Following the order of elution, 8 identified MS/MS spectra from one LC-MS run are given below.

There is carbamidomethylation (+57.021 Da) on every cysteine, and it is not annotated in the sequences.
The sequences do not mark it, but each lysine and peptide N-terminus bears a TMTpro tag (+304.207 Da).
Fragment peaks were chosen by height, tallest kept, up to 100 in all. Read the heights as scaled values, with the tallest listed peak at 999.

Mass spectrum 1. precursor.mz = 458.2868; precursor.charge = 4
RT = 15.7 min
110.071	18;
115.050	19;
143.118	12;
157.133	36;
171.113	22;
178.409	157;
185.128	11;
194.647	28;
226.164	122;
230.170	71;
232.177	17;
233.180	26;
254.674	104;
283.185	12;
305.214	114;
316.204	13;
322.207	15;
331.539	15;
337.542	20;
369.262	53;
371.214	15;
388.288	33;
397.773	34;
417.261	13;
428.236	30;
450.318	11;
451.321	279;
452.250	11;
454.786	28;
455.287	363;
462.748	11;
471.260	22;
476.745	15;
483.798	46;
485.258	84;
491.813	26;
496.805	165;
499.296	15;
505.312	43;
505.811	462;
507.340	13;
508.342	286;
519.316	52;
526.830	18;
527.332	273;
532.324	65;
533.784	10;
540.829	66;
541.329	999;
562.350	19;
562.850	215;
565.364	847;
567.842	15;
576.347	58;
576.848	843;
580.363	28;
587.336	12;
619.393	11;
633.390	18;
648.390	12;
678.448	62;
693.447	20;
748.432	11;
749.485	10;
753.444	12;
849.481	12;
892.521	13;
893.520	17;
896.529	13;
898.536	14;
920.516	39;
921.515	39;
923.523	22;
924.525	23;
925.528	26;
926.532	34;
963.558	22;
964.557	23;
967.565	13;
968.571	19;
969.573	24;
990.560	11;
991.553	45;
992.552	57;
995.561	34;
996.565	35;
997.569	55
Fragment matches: 115.050 is internal GG | 143.118 is internal LG-CO | 157.133 is internal AL-CO | 171.113 is internal LG | 185.128 is internal AL | 226.164 is y1++ | 254.674 is y2++ | 283.185 is y3++ | 305.214 is intact tag | 369.262 is b1++ | 397.773 is b2++ | 451.321 is y1+ | 455.287 is b3++ | 496.805 is b4-H2O++ | 505.811 is b4++ | 508.342 is y2+ | 532.324 is b5-H2O++ | 541.329 is b5++ | 565.364 is y3+ | 567.842 is b6-H2O++ | 576.848 is b6++ | 633.390 is b7++ | 678.448 is y4+ | 749.485 is y5+
Rank 1: KGDTAALGGK (prob. 0.99)
From protein: Protein canopy homolog 3 (CNPY3, Q9BT09)
Species: Homo sapiens
Neutral mass: 1829.118 Da

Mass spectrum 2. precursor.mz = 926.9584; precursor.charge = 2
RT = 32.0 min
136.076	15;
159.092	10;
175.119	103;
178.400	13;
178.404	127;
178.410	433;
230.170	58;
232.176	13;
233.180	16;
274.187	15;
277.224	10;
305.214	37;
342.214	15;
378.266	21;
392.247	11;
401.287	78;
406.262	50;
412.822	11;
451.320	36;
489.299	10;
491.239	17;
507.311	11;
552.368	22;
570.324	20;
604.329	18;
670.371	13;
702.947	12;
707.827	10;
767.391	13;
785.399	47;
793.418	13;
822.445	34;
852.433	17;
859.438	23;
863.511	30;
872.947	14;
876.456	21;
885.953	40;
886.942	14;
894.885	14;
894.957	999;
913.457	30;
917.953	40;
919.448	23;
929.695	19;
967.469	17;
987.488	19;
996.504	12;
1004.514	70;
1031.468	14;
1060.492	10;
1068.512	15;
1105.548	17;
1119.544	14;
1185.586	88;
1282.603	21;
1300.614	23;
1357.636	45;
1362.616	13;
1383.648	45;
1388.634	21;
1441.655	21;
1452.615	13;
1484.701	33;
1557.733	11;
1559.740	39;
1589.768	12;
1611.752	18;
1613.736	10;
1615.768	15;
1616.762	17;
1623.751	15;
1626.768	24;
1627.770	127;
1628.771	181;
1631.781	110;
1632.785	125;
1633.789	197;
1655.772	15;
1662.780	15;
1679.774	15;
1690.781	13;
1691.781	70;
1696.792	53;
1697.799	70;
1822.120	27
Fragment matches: 136.076 is Y immonium | 175.119 is y1+ | 305.214 is intact tag | 378.266 is a1+ | 401.287 is y3+ | 406.262 is b1+ | 489.299 is b2-H2O+ | 507.311 is b2+ | 670.371 is b3+ | 767.391 is b4-H2O+ | 785.399 is b4+ | 793.418 is y6+ | 876.456 is y7-CH4SO+ | 894.957 is precursor-CH4SO++ | 913.457 is b5+ | 917.953 is precursor-H2O++ | 1004.514 is y8-CH4SO+ | 1060.492 is b6+ | 1068.512 is y8+ | 1119.544 is y9-CH4SO+ | 1282.603 is y10-CH4SO+ | 1383.648 is y11-CH4SO+ | 1388.634 is b9-CH4SO+ | 1452.615 is b9+
Rank 1: TTYDQM(ox)YNDLLR (prob. 0.90)
From protein: RNA polymerase II subunit A C-terminal domain phosphatase SSU72 (SSU72, Q9NP77)
Species: Homo sapiens
Neutral mass: 1851.902 Da

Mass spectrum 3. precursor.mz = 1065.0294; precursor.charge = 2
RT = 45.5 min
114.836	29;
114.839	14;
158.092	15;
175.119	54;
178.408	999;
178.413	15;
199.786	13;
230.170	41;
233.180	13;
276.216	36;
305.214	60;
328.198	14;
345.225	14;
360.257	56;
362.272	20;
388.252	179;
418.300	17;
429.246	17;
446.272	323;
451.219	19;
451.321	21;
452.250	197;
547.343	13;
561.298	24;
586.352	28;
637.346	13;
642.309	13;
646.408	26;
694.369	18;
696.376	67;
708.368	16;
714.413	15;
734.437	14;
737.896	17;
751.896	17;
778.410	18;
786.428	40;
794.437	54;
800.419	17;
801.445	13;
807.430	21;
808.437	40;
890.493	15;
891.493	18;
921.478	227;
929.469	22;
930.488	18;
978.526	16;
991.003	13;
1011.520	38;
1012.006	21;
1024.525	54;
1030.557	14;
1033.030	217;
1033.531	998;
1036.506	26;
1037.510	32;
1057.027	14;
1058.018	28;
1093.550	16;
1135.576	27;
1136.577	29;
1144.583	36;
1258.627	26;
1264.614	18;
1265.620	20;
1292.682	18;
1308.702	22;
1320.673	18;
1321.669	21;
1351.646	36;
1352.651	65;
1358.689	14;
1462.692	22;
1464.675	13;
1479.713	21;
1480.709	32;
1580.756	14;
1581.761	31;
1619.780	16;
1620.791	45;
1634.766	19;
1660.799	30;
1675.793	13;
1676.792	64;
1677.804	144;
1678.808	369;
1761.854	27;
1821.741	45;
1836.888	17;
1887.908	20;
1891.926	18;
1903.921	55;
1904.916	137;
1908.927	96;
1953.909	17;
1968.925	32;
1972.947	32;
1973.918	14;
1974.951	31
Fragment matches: 158.092 is y1-NH3+ | 175.119 is y1+ | 305.214 is intact tag | 328.198 is y3-NH3+ | 345.225 is y3+ | 429.246 is y4-NH3+ | 446.272 is y4+ | 452.250 is b1+ | 561.298 is y5+ | 586.352 is b3-CH4SO+ | 642.309 is internal PTQSEV | 708.368 is y6+ | 714.413 is b4-CH4SO+ | 778.410 is b4+ | 801.445 is b5-CH4SO+ | 807.430 is y7+ | 921.478 is y8+ | 930.488 is b6-CH4SO+ | 1033.030 is precursor-CH4SO++ | 1036.506 is y9+ | 1037.510 is y9+ 13C | 1093.550 is b7+ | 1135.576 is y10+ | 1136.577 is y10+ 13C | 1144.583 is b8-CH4SO+ | 1258.627 is b9-CH4SO+ | 1264.614 is y11+ | 1265.620 is y11+ 13C | 1351.646 is y12+ | 1462.692 is y13-NH3+ | 1479.713 is y13+ | 1480.709 is y13+ 13C | 1580.756 is y14+ | 1619.780 is b12-CH4SO+ | 1677.804 is y15+
Rank 1: M(ox)PTQSEVDNVFDTGLR (prob. 0.99)
From protein: Autophagy-related protein 101 (ATG101, Q9BSB4)
Species: Homo sapiens
Neutral mass: 2128.044 Da

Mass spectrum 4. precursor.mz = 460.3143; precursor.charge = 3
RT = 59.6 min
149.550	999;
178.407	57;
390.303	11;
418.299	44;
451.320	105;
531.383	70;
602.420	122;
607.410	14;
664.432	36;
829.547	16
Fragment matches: 390.303 is a1+ | 418.299 is b1+ | 451.320 is y1+ | 531.383 is b2+ | 602.420 is b3+ | 607.410 is y3+ | 664.432 is y4+ | 829.547 is b6+
Rank 1: LIAIGGVK (prob. 0.99)
From protein: PDZ domain-containing protein 8 (PDZD8, Q8NEN9)
Species: Homo sapiens
Neutral mass: 1377.921 Da

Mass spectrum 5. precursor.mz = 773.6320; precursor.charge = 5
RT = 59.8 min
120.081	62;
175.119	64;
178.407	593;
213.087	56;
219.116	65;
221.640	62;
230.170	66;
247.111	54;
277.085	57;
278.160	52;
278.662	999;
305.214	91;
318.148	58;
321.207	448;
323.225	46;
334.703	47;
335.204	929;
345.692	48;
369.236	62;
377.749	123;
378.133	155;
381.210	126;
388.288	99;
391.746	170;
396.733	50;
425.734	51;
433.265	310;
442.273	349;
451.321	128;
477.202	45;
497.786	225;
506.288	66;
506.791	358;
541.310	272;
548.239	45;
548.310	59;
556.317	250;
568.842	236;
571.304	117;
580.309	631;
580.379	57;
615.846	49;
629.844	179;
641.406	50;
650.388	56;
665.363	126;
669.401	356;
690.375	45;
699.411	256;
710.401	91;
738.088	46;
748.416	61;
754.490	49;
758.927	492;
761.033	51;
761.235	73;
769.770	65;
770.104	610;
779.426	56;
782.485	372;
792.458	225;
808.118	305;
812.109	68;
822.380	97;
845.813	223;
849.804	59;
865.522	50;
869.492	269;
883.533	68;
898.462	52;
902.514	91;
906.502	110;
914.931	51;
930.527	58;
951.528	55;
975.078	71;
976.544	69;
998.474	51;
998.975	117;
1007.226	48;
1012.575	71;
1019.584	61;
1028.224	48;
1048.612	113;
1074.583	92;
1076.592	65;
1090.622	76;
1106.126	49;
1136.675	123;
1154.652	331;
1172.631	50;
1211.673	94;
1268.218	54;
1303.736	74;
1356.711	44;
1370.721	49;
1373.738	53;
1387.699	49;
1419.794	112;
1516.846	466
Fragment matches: 120.081 is F immonium | 175.119 is y1+ | 213.087 is internal PD | 219.116 is internal M(ox)V-CO | 221.640 is b1++ | 247.111 is internal M(ox)V | 277.085 is internal EM(ox) | 278.662 is b2++ | 305.214 is intact tag | 318.148 is internal M(ox)VA | 335.204 is b3++ | 378.133 is internal TEM(ox) | 391.746 is b4++ | 433.265 is b5-H2O++ | 442.273 is b1+ | 477.202 is internal TEM(ox)V | 497.786 is b6-H2O++ | 506.288 is y11+++ | 506.791 is b6++ | 541.310 is y5+ | 556.317 is b2+ | 568.842 is y7++ | 571.304 is b7-H2O++ | 580.309 is b7++ | 580.379 is internal FK | 629.844 is b8++ | 641.406 is a3+ | 650.388 is y12+++ | 665.363 is b9++ | 669.401 is b3+ | 699.411 is y13+++ | 710.401 is y10++ | 754.490 is a4+ | 758.927 is y11++ | 770.104 is y15+++ | 782.485 is b4+ | 792.458 is internal PDFK | 808.118 is y16+++ | 845.813 is y17+++ | 865.522 is b5-H2O+ | 869.492 is y18+++ | 883.533 is b5+ | 902.514 is y19+++ | 951.528 is y20+++ | 975.078 is y12++ | 976.544 is internal PPADYK | 1012.575 is b6+ | 1028.224 is y22+++ | 1048.612 is y13++ | 1106.126 is y14++ | 1136.675 is y7+ | 1154.652 is y15++ | 1211.673 is y16++ | 1268.218 is y17++ | 1303.736 is y18++ | 1419.794 is y10+ | 1516.846 is y11+
Rank 1: HNLITEM(ox)VALNPDFKPPADYKPPATR (prob. 0.99)
From protein: Splicing factor 1 (SF1, Q15637)
Species: Homo sapiens
Neutral mass: 3863.124 Da

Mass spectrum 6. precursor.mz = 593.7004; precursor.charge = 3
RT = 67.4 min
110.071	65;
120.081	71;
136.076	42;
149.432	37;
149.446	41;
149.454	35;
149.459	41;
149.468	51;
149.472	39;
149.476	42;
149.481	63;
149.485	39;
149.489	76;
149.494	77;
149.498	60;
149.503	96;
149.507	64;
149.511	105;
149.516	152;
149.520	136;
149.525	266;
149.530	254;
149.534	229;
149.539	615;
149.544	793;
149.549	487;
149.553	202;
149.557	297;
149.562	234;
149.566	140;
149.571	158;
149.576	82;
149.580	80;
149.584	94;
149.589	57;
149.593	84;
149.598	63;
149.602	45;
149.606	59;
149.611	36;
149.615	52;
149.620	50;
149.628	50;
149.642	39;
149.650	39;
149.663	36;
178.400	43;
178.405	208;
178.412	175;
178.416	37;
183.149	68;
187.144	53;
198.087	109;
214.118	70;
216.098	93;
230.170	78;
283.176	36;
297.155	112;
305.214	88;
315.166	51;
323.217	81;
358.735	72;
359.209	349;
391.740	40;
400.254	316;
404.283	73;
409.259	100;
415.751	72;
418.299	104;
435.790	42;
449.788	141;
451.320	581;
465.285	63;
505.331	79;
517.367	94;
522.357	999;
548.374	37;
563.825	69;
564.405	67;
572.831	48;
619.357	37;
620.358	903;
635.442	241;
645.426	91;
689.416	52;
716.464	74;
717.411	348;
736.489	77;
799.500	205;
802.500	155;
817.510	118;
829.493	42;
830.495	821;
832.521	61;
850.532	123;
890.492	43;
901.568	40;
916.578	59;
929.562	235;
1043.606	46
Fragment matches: 297.155 is internal VNT-H2O | 305.214 is intact tag | 315.166 is internal VNT | 418.299 is b1+ | 451.320 is y1+ | 505.331 is b2+ | 522.357 is y2+ | 620.358 is b3+ | 635.442 is y3+ | 689.416 is a4+ | 717.411 is b4+ | 736.489 is y4+ | 802.500 is a5+ | 830.495 is b5+ | 832.521 is y5-H2O+ | 850.532 is y5+ | 901.568 is a6+ | 929.562 is b6+ | 1043.606 is b7+
Rank 1: LSDPIVNTLAK (prob. 0.99)
From protein: S-phase kinase-associated protein 2 (SKP2, Q13309)
Species: Homo sapiens
Neutral mass: 1778.079 Da

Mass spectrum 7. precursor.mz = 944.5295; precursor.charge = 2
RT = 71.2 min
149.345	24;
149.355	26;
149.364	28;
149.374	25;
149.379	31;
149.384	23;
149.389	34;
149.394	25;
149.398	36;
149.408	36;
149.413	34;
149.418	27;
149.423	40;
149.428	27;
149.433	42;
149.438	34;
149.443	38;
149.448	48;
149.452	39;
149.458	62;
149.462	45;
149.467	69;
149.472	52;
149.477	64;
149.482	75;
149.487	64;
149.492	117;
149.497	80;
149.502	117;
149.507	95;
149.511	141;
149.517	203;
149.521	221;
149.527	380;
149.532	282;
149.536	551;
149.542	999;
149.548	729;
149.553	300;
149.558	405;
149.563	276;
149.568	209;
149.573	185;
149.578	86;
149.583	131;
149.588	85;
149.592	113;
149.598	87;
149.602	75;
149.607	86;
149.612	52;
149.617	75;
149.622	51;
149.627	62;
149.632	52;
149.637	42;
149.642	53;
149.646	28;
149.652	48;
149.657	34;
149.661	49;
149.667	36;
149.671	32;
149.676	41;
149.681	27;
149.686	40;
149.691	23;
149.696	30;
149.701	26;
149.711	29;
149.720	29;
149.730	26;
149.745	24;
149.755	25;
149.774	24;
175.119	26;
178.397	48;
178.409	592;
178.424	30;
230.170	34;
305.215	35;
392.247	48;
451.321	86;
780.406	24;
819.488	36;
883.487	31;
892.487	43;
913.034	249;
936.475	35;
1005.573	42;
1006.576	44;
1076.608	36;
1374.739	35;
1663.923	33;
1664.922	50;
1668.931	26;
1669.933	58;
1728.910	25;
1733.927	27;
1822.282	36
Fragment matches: 305.215 is intact tag | 392.247 is b1+ | 451.321 is y1+ | 819.488 is y5-CH4SO+ | 883.487 is y5+ | 892.487 is b5+ | 1005.573 is b6+ | 1006.576 is b6+ 13C | 1076.608 is b7+
Rank 1: SLNCIIAM(ox)VDK (prob. 0.90)
From protein: Inositol polyphosphate 4-phosphatase type II (INPP4B, O15327)
Species: Homo sapiens
Neutral mass: 1887.044 Da

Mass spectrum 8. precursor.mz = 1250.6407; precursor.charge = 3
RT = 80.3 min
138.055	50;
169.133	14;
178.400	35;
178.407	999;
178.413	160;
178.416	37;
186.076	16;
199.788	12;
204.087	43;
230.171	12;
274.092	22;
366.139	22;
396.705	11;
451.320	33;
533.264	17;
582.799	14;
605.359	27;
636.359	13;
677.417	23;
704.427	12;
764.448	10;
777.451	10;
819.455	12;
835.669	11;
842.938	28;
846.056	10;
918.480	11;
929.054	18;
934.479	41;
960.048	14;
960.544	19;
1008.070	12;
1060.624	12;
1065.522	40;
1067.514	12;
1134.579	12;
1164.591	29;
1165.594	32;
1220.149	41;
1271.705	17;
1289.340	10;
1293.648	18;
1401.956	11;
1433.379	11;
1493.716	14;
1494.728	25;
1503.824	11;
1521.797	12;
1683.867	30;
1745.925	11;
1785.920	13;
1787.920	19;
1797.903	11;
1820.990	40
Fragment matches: 451.320 is y1+ | 605.359 is b3+ | 636.359 is y8++ | 704.427 is b4+ | 819.455 is b5+ | 934.479 is b6+ | 1065.522 is b7+ | 1164.591 is b8+ | 1165.594 is b8+ 13C | 1271.705 is y8+ | 1493.716 is b11+ | 1494.728 is b11+ 13C | 1683.867 is y12+
Rank 1: SNVVDDMVQSNPVLYTPGEEPDHCVVIK (prob. 0.90)
From protein: Inositol-3-phosphate synthase 1 (ISYNA1, Q9NPH2)
Species: Homo sapiens
Neutral mass: 3748.900 Da

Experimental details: The sample originates from Homo sapiens. Conditions of this sample: strain: HCT116; material: cell lysate; extract: soluble fraction after 48-58 °C heat gradient; multiplexed treatments: water control, O-acetyl-ADP-ribose, ADP-ribose, nicotinamide, NAD, AMP (1 mM each). Proteolysis was carried out with trypsin. Tandem mass spectra were obtained on Orbitrap Fusion Lumos by means of HCD fragmentation.